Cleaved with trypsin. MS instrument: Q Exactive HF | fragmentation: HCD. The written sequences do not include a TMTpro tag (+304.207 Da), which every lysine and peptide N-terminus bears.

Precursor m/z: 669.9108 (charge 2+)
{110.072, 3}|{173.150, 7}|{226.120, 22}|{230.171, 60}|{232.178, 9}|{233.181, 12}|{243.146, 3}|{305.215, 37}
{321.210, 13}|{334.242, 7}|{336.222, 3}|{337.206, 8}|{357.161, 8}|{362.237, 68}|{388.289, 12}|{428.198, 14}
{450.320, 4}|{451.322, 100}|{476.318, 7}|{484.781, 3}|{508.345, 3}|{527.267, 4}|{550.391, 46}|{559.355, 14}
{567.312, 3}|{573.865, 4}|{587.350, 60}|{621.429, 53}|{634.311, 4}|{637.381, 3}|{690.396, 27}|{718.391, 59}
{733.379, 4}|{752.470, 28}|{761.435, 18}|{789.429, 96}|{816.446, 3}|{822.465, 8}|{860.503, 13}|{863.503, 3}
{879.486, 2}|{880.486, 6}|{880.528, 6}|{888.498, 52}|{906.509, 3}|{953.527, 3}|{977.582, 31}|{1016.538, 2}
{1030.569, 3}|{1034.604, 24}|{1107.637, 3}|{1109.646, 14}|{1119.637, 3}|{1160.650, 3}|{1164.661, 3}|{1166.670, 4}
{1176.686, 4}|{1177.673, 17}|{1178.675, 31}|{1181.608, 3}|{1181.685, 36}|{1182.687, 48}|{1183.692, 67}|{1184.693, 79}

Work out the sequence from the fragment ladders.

The precursor sits at m/z 669.9108 with charge 2+, so the neutral mass is 1337.807 Da.

y fragments, read from the C-terminus, starting with one water and one proton (19.018):
y1 451.322: +432.304 = K(+304.21)
y2 550.391: +99.069 = V
y3 621.429: +71.038 = A
y4 752.470: +131.041 = M
y5 880.528: +128.058 = Q
y6 977.582: +97.054 = P
Going from the last y ion to the whole peptide (MH+): 361.23 = G with the terminal +304.21

From the N-terminus, the b series, with one proton (1.007) as its origin:
b1 362.237: +361.230 = G with the terminal +304.21
b3 587.350: +225.113 = a gap that fits P + Q (order open)
b4 718.391: +131.041 = M
b5 789.429: +71.038 = A
b6 888.498: +99.069 = V
Last b ion to MH+ minus water: 432.31 = K(+304.21)

The peptide comes out as GPQMAVK, calculated mass 1337.799 Da.

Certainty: almost certain
Labelled peaks:
ion	m/z
int(PQ)	226.12
intact tag	305.22
a_1	334.24
int(PQM)	357.16
b_1	362.24
int(PQMA)	428.20
y_1	451.32
int(PQMAV)	527.27
y_2	550.39
a_3	559.36
b_3	587.35
y_3	621.43
a_4	690.40
b_4	718.39
y_4	752.47
a_5	761.44
b_5	789.43
a_6	860.50
y_5-NH3	863.50
y_5	880.53
b_6	888.50
y_6	977.58